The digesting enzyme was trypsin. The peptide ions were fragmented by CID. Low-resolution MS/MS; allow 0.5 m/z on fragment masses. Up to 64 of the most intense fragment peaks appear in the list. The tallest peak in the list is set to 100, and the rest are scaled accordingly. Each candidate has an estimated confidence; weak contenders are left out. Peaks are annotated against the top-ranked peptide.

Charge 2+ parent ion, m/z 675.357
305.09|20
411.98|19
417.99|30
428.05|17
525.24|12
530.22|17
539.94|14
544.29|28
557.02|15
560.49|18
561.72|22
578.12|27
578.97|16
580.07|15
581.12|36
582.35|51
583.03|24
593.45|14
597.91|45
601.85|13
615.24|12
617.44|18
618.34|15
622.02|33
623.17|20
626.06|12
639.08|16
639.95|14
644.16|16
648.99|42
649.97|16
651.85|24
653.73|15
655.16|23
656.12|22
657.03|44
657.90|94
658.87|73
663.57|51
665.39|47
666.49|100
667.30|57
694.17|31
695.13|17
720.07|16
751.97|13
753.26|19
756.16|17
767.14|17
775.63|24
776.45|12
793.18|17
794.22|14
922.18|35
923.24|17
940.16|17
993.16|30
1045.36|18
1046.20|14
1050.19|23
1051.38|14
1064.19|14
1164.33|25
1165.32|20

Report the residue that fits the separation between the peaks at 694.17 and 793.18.
With a residue mass of 99.07, valine (V) matches the gap of 99.01.

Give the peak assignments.
  417.99 y4
  428.05 b4
  539.94 b5-NH3
  557.02 b5
  581.12 y5
  639.08 b6-NH3
  666.49 precursor-H2O^2
  694.17 y6
  695.13 y6+i
  793.18 y7
  922.18 y8
  923.24 y8+i
  1045.36 b9
  1046.20 b9+i
  1164.33 y10
  1165.32 y10+i

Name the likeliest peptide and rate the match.
  NANQEVLYLSAK, probability 0.99

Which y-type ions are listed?
y4, y5, y6, y7, y8 and y10.

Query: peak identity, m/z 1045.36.
m/z: 1045.36 | Ion: b9 | Description: the first 9 residues (NANQEVLYL), charge 1+

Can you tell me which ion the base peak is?
At m/z 666.49 the ion is precursor-H2O^2, which denotes the whole peptide after loss of water.